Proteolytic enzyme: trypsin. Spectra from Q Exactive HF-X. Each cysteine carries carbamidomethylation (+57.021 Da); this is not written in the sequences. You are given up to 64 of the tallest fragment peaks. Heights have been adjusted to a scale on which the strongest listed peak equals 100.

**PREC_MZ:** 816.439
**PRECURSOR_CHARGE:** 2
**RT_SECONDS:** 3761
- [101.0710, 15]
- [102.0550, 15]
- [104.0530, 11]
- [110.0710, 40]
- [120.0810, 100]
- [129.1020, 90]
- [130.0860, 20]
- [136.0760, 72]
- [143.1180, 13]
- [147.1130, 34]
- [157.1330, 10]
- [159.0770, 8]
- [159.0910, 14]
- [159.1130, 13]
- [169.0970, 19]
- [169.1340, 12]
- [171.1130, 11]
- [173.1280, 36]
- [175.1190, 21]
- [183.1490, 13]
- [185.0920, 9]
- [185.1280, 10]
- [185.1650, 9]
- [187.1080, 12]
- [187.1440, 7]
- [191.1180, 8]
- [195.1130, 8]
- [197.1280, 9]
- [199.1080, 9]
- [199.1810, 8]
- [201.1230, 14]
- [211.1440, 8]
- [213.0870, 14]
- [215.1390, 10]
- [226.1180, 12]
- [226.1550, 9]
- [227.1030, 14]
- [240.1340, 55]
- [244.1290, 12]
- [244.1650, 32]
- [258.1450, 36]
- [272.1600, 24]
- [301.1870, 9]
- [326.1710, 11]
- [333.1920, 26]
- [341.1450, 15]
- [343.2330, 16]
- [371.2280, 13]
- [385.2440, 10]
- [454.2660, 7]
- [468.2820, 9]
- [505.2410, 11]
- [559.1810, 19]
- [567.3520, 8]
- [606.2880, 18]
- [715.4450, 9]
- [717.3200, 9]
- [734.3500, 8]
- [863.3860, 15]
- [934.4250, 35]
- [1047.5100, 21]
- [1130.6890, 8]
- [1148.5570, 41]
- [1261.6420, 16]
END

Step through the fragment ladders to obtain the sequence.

The precursor is at m/z 816.439, its charge is 2+, and its neutral mass is 1630.863 Da.

y ions read from the C-terminal end; the starting point is water plus a proton (19.018):
y1 147.1130: +128.0952 = K
y2 333.1920: +186.0790 = W
y4 505.2410: +172.0490 = tentatively D + G, order unknown
y5 606.2880: +101.0470 = T
y6 734.3500: +128.0620 = Q
y7 863.3860: +129.0360 = E
y8 934.4250: +71.0390 = A
y9 1047.5100: +113.0850 = L/I
y10 1148.5570: +101.0470 = T
y11 1261.6420: +113.0850 = L/I
The whole peptide (MH+) lies 370.23 above the last y ion, matching an unassigned stretch

Reading the b ions from the N-terminus, with a proton (1.007) as the start:
b2 187.1080: +186.1007 = tentatively S + V, order unknown
b3 258.1450: +71.0370 = A
b4 371.2280: +113.0830 = L/I

From these steps alone: <gap 186.1007>ALLTLAEQT<gap 172.0490>WK. Leu and Ile weigh the same, so both are written L.

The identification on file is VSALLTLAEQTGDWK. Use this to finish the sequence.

Gap 186.1007 -> VS (186.100)
Gap 172.0490 -> GD (172.048)
Whole peptide: calculated 1630.857 Da, measured 1630.863.

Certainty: high
Assigned peaks: 101.0710: imm(Q) | 102.0550: imm(E) | 129.1020: y1-18 | 130.0860: y1-17 | 147.1130: y1 | 159.0910: imm(W) | 159.1130: a2 | 169.0970: b2-18 | 187.1080: b2 | 240.1340: b3-18 | 258.1450: b3 | 272.1600: int(SAL) | 333.1920: y2 | 343.2330: a4 | 371.2280: b4 | 385.2440: int(SALL) | 505.2410: y4 | 567.3520: b6-18 | 606.2880: y5 | 717.3200: y6-17 | 734.3500: y6 | 863.3860: y7 | 934.4250: y8 | 1047.5100: y9 | 1148.5570: y10 | 1261.6420: y11